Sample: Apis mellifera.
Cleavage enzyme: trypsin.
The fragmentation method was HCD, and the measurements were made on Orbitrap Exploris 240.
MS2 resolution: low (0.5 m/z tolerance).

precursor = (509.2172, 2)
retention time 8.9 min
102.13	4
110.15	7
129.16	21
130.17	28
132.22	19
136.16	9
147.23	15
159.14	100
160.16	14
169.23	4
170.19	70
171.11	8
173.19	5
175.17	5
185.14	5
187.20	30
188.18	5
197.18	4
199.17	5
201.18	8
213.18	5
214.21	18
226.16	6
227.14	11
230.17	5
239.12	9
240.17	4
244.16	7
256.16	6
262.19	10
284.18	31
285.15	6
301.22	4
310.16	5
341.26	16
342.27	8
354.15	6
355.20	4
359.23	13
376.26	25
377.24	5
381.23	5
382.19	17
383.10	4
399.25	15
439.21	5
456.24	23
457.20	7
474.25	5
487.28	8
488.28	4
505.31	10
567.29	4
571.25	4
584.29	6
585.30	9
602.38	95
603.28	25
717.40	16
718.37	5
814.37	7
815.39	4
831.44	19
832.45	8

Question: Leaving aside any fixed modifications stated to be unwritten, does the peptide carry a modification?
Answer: Nope.

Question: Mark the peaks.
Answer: 129.16 (y1-H2O), 130.17 (y1-NH3), 147.23 (y1), 262.19 (y2), 284.18 (b2-NH3), 301.22 (b2), 359.23 (y3-NH3 or y6^2), 376.26 (y3), 377.24 (y3 isotope), 399.25 (b3-NH3), 487.28 (y4-H2O), 505.31 (y4), 584.29 (y5-H2O), 585.30 (y5-NH3), 602.38 (y5), 603.28 (y5 isotope), 717.40 (y6), 718.37 (y6 isotope), 814.37 (y7-NH3), 815.39 (y7-NH3 isotope), 831.44 (y7), 832.45 (y7 isotope)

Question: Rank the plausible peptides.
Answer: WNDPENDK
Confidence: 0.99
Next best: -

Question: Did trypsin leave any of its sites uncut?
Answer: Count: 0.

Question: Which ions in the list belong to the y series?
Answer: y1, y2, y3, y4, y5, y6 and y7.

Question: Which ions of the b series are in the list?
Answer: b2.